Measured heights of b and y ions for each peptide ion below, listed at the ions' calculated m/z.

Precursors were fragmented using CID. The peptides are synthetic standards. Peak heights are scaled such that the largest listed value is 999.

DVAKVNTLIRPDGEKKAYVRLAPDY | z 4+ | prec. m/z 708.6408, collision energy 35
1636.902[1] (b15)
1509.806[4] (y13)
1508.807[2] (b14)
1452.785[1] (y12)
1379.764[1] (b13)
1358.761[1] (y24^2)
1325.737[1] (b24^2)
1323.742[3] (y11)
1322.743[9] (b12)
1273.708[1] (y22^2)
1268.224[1] (b23^2)
1219.698[1] (b22^2)
1209.661[15] (y21^2)
1207.716[3] (b11)
1195.647[29] (y10)
1184.179[2] (b21^2)
1160.126[17] (y20^2)
1127.637[3] (b20^2)
1110.663[20] (b10)
1103.105[10] (y19^2)
1067.552[284] (y9)
1052.581[7] (y18^2)
1049.586[6] (b19^2)
996.515[184] (y8)
954.562[23] (b9)
939.497[15] (y16^2)
918.521[5] (b17^2)
861.446[40] (y15^2)
845.818[25] (b23^3)
841.478[13] (b8)
833.452[78] (y7)
818.954[253] (b15^2)
813.467[999] (b22^3)
812.920[41] (y14^2)
789.788[121] (b21^3)
773.753[159] (y20^3)
755.407[371] (y13^2)
754.907[371] (b14^2)
752.094[71] (b20^3)
735.739[29] (y19^3)
734.383[36] (y6)
728.394[12] (b7)
702.057[4] (y18^3)
700.060[76] (b19^3)
690.386[63] (b13^2)
667.037[89] (b18^3)
662.375[322] (y11^2)
627.346[40] (b6)
626.667[33] (y16^3)
612.683[145] (b17^3)
604.362[19] (b11^2)
598.327[205] (y10^2)
589.004[325] (b16^3)
578.282[13] (y5)
574.633[17] (y15^3)
555.835[23] (b10^2)
546.305[17] (b15^3)
542.282[7] (y14^3)
513.303[48] (b5)
503.607[6] (b14^3)
465.198[18] (y4)
460.593[1] (b13^3)
441.919[5] (y11^3)
421.243[5] (b8^2)
417.229[2] (y7^2)
414.235[24] (b4)
403.243[1] (b11^3)
399.221[10] (y10^3)
394.161[133] (y3)
370.893[2] (b10^3)
314.177[2] (b6^2)
297.108[15] (y2)
286.140[19] (b3)
257.155[4] (b5^2)
215.103[14] (b2)

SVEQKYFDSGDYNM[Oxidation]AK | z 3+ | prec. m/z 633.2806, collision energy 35
1419.606[1] (b12)
1326.531[2] (y11)
1256.543[5] (b11)
1163.467[5] (y10)
1141.516[3] (b10)
1084.495[13] (b9)
1016.399[36] (y9)
997.463[44] (b8)
901.372[66] (y8)
882.436[46] (b7)
876.365[27] (b15^2)
856.367[999] (y14^2)
840.846[13] (b14^2)
814.340[114] (y7)
791.846[128] (y13^2)
767.328[8] (b13^2)
757.319[82] (y6)
735.367[38] (b6)
727.816[56] (y12^2)
710.307[27] (b12^2)
663.769[24] (y11^2)
642.292[82] (y5)
582.237[30] (y10^2)
572.304[26] (b5)
571.262[122] (b10^2)
542.751[59] (b9^2)
508.703[34] (y9^2)
499.235[32] (b8^2)
479.228[61] (y4)
451.190[79] (y8^2)
444.209[13] (b4)
441.721[18] (b7^2)
407.674[25] (y7^2)
379.163[11] (y6^2)
368.187[6] (b6^2)
365.185[10] (y3)
321.649[8] (y5^2)
316.150[20] (b3)
240.118[6] (y4^2)
218.150[6] (y2)
187.108[29] (b2)

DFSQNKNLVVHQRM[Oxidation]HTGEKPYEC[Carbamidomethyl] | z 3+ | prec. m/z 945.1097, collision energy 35
1886.864[1] (y15)
1850.908[2] (b15)
1787.795[3] (y14)
1713.849[1] (b14)
1688.727[9] (y13)
1566.814[7] (b13)
1551.668[8] (y12)
1423.609[19] (y11)
1410.712[23] (b12)
1359.647[11] (y22^2)
1328.140[70] (b22^2)
1286.113[118] (y21^2)
1282.654[82] (b11)
1267.508[35] (y10)
1263.619[65] (b21^2)
1242.597[38] (y20^2)
1182.087[19] (b20^2)
1178.568[261] (y19^2)
1145.595[94] (b10)
1133.561[999] (b19^2)
1121.546[265] (y18^2)
1120.473[81] (y9)
1069.513[298] (b18^2)
1057.499[449] (y17^2)
1046.526[88] (b9)
1004.992[32] (b17^2)
1000.477[148] (y16^2)
983.414[112] (y8)
976.481[82] (b16^2)
947.458[19] (b8)
925.958[172] (b15^2)
894.401[317] (y14^2)
882.366[122] (y7)
844.867[140] (y13^2)
834.374[83] (b7)
825.345[152] (y6)
783.910[84] (b13^2)
776.338[66] (y12^2)
720.331[39] (b6)
712.308[38] (y11^2)
705.860[43] (b12^2)
696.302[206] (y5)
641.831[15] (b11^2)
634.258[7] (y10^2)
592.236[37] (b5)
573.301[9] (b10^2)
568.207[606] (y4)
560.740[6] (y9^2)
478.193[14] (b4)
474.233[5] (b8^2)
471.154[32] (y3)
417.691[5] (b7^2)
413.176[2] (y6^2)
360.669[1] (b6^2)
350.135[21] (b3)
308.091[34] (y2)
263.103[1] (b2)

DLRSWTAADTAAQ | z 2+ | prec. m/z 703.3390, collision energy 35
1259.601[999] (b12)
1188.564[709] (b11)
1177.560[13] (y11)
1117.527[262] (b10)
1021.458[105] (y10)
1016.480[350] (b9)
934.427[37] (y9)
901.453[704] (b8)
830.416[365] (b7)
759.378[251] (b6)
748.347[180] (y8)
658.331[220] (b5)
647.299[241] (y7)
645.826[56] (y12^2)
630.304[790] (b12^2)
594.786[302] (b11^2)
589.283[53] (y11^2)
576.262[241] (y6)
559.267[86] (b10^2)
508.743[8] (b9^2)
505.225[296] (y5)
472.251[36] (b4)
451.230[3] (b8^2)
415.711[3] (b7^2)
390.198[112] (y4)
385.219[89] (b3)
289.151[70] (y3)
229.118[1] (b2)
218.114[145] (y2)

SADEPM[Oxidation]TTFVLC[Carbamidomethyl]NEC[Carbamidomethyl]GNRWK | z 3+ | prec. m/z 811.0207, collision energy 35
1482.624[21] (b13)
1368.581[62] (b12)
1336.589[17] (y10)
1223.504[113] (y9)
1208.550[74] (b11)
1172.511[72] (y19^2)
1142.975[237] (b19^2)
1095.466[84] (b10)
1063.474[66] (y8)
1049.935[92] (b18^2)
966.432[639] (y15^2)
949.431[35] (y7)
892.914[981] (y14^2)
849.329[64] (b8)
842.390[508] (y13^2)
820.388[44] (y6)
791.866[592] (y12^2)
748.282[195] (b7)
718.332[495] (y11^2)
668.798[522] (y10^2)
660.358[225] (y5)
647.234[107] (b6)
612.256[283] (y9^2)
603.336[93] (y4)
532.241[178] (y8^2)
500.199[112] (b5)
489.293[126] (y3)
475.219[70] (y7^2)
403.146[999] (b4)
333.192[42] (y2)
330.682[11] (y5^2)
302.172[17] (y4^2)
274.103[591] (b3)
245.150[450] (y3^2)

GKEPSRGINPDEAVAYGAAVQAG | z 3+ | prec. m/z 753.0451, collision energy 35
1684.829[1] (b16)
1450.729[2] (b14)
1432.670[3] (y15)
1318.627[7] (y14)
1280.623[2] (b12)
1221.575[5] (y13)
1151.580[4] (b11)
1106.548[6] (y12)
1100.553[1] (y22^2)
1091.548[6] (b22^2)
1056.029[937] (b21^2)
1036.553[10] (b10)
1036.506[10] (y21^2)
992.000[999] (b20^2)
977.505[49] (y11)
971.984[34] (y20^2)
942.466[742] (b19^2)
939.501[10] (b9)
923.458[2] (y19^2)
906.947[265] (b18^2)
871.429[51] (b17^2)
842.918[171] (b16^2)
825.458[25] (b8)
807.400[47] (y9)
761.386[49] (b15^2)
736.362[35] (y8)
725.868[154] (b14^2)
712.374[26] (b7)
676.334[44] (b13^2)
655.352[15] (b6)
640.815[52] (b12^2)
576.294[25] (b11^2)
573.299[38] (y7)
518.780[7] (b10^2)
516.278[9] (y6)
499.251[6] (b5)
470.254[27] (b9^2)
445.241[10] (y5)
413.233[18] (b8^2)
412.219[7] (b4)
374.203[18] (y4)
328.180[6] (b6^2)
315.166[7] (b3)
275.135[36] (y3)
250.129[2] (b5^2)

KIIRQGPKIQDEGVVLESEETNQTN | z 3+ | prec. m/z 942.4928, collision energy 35
1904.872[4] (y17)
1791.788[13] (y16)
1775.054[4] (b16)
1663.729[19] (y15)
1661.970[4] (b15)
1562.901[3] (b14)
1548.702[45] (y14)
1463.833[2] (b13)
1419.660[27] (y13)
1406.811[7] (b12)
1362.638[8] (y12)
1349.188[35] (y24^2)
1347.209[41] (b24^2)
1296.685[496] (b23^2)
1277.769[28] (b11)
1263.570[83] (y11)
1236.104[22] (y22^2)
1232.656[385] (b22^2)
1175.634[320] (b21^2)
1164.501[149] (y10)
1162.742[17] (b10)
1158.053[52] (y21^2)
1125.110[343] (b20^2)
1094.024[31] (y20^2)
1065.513[16] (y19^2)
1060.589[245] (b19^2)
1051.417[96] (y9)
1034.683[77] (b9)
996.068[176] (b18^2)
952.552[352] (b17^2)
922.375[180] (y8)
888.031[938] (b16^2)
835.343[49] (y7)
831.489[999] (b15^2)
793.504[48] (b7)
781.954[753] (b14^2)
732.420[74] (b13^2)
706.300[27] (y6)
703.909[158] (b12^2)
696.452[53] (b6)
639.430[403] (b5)
639.388[403] (b11^2)
581.875[94] (b10^2)
577.258[30] (y5)
517.845[34] (b9^2)
511.371[33] (b4)
476.210[29] (y4)
461.303[31] (b8^2)
397.256[1] (b7^2)
362.167[20] (y3)
355.270[18] (b3)
348.729[6] (b6^2)
320.219[4] (b5^2)

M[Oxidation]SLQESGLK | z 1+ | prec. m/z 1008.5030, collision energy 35
862.398[556] (b8)
861.468[183] (y8)
774.436[464] (y7)
749.313[144] (b7)
692.292[114] (b6)
661.352[401] (y6)
605.260[227] (b5)
533.293[551] (y5)
476.217[137] (b4)
404.250[999] (y4)
348.159[53] (b3)
317.218[107] (y3)

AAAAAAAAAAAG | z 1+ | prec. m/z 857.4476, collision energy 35
786.410[1] (y11)
782.416[999] (b11)
715.373[2] (y10)
711.378[567] (b10)
644.336[1] (y9)
640.341[230] (b9)
573.299[1] (y8)
569.304[72] (b8)
502.262[2] (y7)
498.267[26] (b7)
431.225[1] (y6)
427.230[11] (b6)
356.193[4] (b5)
289.151[1] (y4)
285.156[2] (b4)

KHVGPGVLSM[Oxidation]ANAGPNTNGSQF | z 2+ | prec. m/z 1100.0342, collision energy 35
1933.907[100] (y20)
1834.839[224] (y19)
1777.817[94] (y18)
1761.870[44] (b18)
1647.827[20] (b17)
1546.779[113] (b16)
1524.675[84] (y15)
1432.737[23] (b15)
1411.591[125] (y14)
1335.684[427] (b14)
1324.559[26] (y13)
1278.662[621] (b13)
1207.625[242] (b12)
1177.523[59] (y12)
1093.582[32] (b11)
1035.987[243] (y21^2)
1022.545[125] (b10)
1017.495[999] (b21^2)
992.443[190] (y10)
953.465[414] (b20^2)
921.406[727] (y9)
909.949[113] (b19^2)
881.439[376] (b18^2)
875.510[60] (b9)
864.385[469] (y8)
788.478[227] (b8)
773.893[16] (b16^2)
675.394[63] (b7)
668.346[19] (b14^2)
653.289[134] (y6)
639.835[9] (b13^2)
552.241[50] (y5)
438.198[16] (y4)
422.251[279] (b4)
365.230[32] (b3)

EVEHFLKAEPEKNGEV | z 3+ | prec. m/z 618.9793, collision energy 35
1360.711[3] (y12)
1309.642[1] (b11)
1213.642[4] (y11)
1180.600[1] (b10)
1100.558[5] (y10)
1083.547[73] (b9)
972.463[76] (y9)
954.504[21] (b8)
901.426[51] (y8)
883.467[72] (b7)
869.426[275] (b15^2)
863.444[11] (y15^2)
813.910[255] (y14^2)
804.904[102] (b14^2)
776.394[17] (b13^2)
772.384[999] (y7)
755.372[176] (b6)
749.388[279] (y13^2)
719.372[53] (b12^2)
680.859[251] (y12^2)
675.331[45] (y6)
655.325[173] (b11^2)
642.288[50] (b5)
607.325[227] (y11^2)
590.803[31] (b10^2)
550.783[111] (y10^2)
546.288[84] (y5)
542.277[401] (b9^2)
495.220[39] (b4)
486.735[17] (y9^2)
451.217[10] (y8^2)
442.237[34] (b7^2)
418.193[5] (y4)
386.695[456] (y7^2)
378.190[19] (b6^2)
358.161[10] (b3)
338.169[11] (y6^2)
304.150[3] (y3)
248.114[3] (b4^2)
247.129[4] (y2)
229.118[22] (b2)

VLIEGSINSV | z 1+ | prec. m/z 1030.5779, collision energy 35
931.509[138] (y9)
913.499[999] (b9)
826.467[588] (b8)
818.425[489] (y8)
712.424[651] (b7)
705.341[500] (y7)
599.340[297] (b6)
576.299[212] (y6)
519.277[25] (y5)
512.308[73] (b5)
455.286[72] (b4)
432.245[24] (y4)
326.244[17] (b3)
319.161[37] (y3)

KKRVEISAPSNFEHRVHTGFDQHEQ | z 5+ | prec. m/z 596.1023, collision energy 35
1486.801[1] (b13)
1360.650[1] (y23^2)
1218.630[1] (b21^2)
1210.690[2] (b11)
1197.528[2] (y10)
1168.544[1] (y20^2)
1161.117[2] (b20^2)
1112.002[2] (y19^2)
1098.460[3] (y9)
1096.647[3] (b10)
1087.583[1] (b19^2)
1068.486[2] (y18^2)
1032.967[28] (y17^2)
1008.548[11] (b17^2)
984.441[17] (y16^2)
961.401[64] (y8)
944.143[11] (b24^3)
940.925[32] (y15^2)
940.018[25] (b16^2)
912.562[89] (b8)
907.436[1] (y23^3)
890.484[15] (b15^2)
883.903[70] (y14^2)
860.353[130] (y7)
855.442[236] (b22^3)
855.402[236] (y22^3)
841.525[41] (b7)
822.379[2] (y21^3)
812.756[135] (b21^3)
810.369[166] (y13^2)
803.332[119] (y6)
779.365[78] (y20^3)
774.414[43] (b20^3)
754.493[84] (b6)
745.848[441] (y12^2)
743.904[210] (b13^2)
741.670[182] (y19^3)
725.391[40] (b19^3)
712.660[590] (y18^3)
706.384[40] (b18^3)
688.981[382] (y17^3)
679.383[90] (b12^2)
677.318[135] (y11^2)
672.701[205] (b17^3)
656.630[145] (y16^3)
656.263[145] (y5)
641.409[125] (b5)
627.619[63] (y15^3)
605.849[999] (b11^2)
599.268[7] (y10^2)
589.605[976] (y14^3)
549.734[55] (y9^2)
548.827[64] (b10^2)
541.958[151] (b14^3)
541.237[522] (y4)
505.311[178] (b9^2)
497.568[158] (y12^3)
496.272[39] (b13^3)
481.204[190] (y8^2)
456.785[350] (b8^2)
453.258[39] (b12^3)
430.680[13] (y7^2)
421.266[52] (b7^2)
413.298[85] (b3)
413.178[85] (y3)
404.235[11] (b11^3)
402.170[33] (y6^2)
377.750[132] (b6^2)
366.221[5] (b10^3)
337.210[4] (b9^3)
328.635[4] (y5^2)
321.208[34] (b5^2)
281.180[10] (b7^3)
276.119[42] (y2)
271.122[2] (y4^2)
257.197[4] (b2)
252.169[1] (b6^3)
207.153[4] (b3^2)
207.093[4] (y3^2)